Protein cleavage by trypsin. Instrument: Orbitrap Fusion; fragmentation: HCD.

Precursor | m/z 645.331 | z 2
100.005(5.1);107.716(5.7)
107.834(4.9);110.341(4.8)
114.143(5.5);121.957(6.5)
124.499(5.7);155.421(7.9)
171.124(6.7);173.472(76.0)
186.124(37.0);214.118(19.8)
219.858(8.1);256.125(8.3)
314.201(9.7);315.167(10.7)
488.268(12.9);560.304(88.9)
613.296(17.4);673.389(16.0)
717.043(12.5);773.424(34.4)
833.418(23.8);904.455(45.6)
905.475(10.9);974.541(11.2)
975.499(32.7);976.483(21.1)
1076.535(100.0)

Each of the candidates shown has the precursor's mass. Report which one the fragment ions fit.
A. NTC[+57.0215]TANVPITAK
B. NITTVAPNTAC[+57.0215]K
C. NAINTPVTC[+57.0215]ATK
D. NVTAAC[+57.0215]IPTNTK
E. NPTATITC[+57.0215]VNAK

Answer D: NVTAAC[+57.0215]IPTNTK. Number of matched b and y ions: 0 for A, 0 for B, 0 for C, 8 for D and 0 for E.

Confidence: 99%
Assigned peaks: 1076.54 = y10+, 560.30 = y5+, 904.46 = y8+, 186.12 = a2+, 975.50 = y9+, 833.42 = y7+, 214.12 = b2+, 673.39 = y6+, 315.17 = b3+